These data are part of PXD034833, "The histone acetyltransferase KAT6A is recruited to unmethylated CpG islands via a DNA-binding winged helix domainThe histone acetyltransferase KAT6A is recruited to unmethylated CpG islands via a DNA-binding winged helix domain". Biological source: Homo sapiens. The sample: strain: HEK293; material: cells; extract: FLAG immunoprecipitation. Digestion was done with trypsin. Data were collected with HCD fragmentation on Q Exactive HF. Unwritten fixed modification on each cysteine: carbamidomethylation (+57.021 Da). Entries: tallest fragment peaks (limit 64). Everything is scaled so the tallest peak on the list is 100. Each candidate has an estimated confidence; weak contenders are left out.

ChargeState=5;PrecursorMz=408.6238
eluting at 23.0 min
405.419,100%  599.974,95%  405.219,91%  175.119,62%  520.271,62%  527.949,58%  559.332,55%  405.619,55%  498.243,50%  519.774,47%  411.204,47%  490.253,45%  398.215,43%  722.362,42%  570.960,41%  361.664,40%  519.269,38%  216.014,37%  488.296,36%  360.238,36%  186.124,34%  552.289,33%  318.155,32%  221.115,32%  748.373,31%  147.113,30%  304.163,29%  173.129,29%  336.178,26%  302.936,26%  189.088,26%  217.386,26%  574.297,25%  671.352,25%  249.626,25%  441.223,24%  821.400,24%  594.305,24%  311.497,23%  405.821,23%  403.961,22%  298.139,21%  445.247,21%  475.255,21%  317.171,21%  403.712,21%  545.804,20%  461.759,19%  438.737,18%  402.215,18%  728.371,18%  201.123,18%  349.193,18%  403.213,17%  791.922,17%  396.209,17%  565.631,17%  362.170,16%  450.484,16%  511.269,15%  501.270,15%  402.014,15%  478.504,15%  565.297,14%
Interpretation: KLSELERPHKVSHGHER
Confidence in the match: 0.99
Next best: none
Molecular formula: C87H143N31O26; Precursor error: +0.3 ppm; Share of listed intensity explained: 45%; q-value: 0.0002; Source protein: Elongin-A (ELOA, Q14241); Taxon: Homo sapiens; Order not shown by the fragments: K1-L2, E6-H9
Annotation:
405.419,100% [parent-NH3^5 isotope]  599.974,95% [y15+++]  405.219,91% [parent-NH3^5]  175.119,62% [y1]  520.271,62% [?]  527.949,58% [y13+++]  559.332,55% [?]  405.619,55% [parent-NH3^5 2nd isotope]  498.243,50% [y4]  519.774,47% [?]  411.204,47% [y7++]  490.253,45% [y12+++]  398.215,43% [?]  722.362,42% [?]  570.960,41% [y14+++]  361.664,40% [y6++]  519.269,38% [?]  216.014,37% [?]  488.296,36% [?]  360.238,36% [?]  186.124,34% [?]  552.289,33% [?]  318.155,32% [y5++]  221.115,32% [y3++]  748.373,31% [?]  147.113,30% [?]  304.163,29% [y2]  173.129,29% [?]  336.178,26% [?]  302.936,26% [?]  189.088,26% [?]  217.386,26% [?]  574.297,25% [?]  671.352,25% [?]  249.626,25% [y4++]  441.223,24% [y3]  821.400,24% [y7]  594.305,24% [?]  311.497,23% [?]  405.821,23% [parent-NH3^5 3rd isotope]  403.961,22% [?]  298.139,21% [?]  445.247,21% [?]  475.255,21% [y8++]  317.171,21% [y8+++]  403.712,21% [?]  545.804,20% [b9++]  461.759,19% [?]  438.737,18% [?]  402.215,18% [?]  728.371,18% [?]  201.123,18% [?]  349.193,18% [?]  403.213,17% [?]  791.922,17% [?]  396.209,17% [?]  565.631,17% [?]  362.170,16% [?]  450.484,16% [?]  511.269,15% [?]  501.270,15% [?]  402.014,15% [?]  478.504,15% [?]  565.297,14% [?]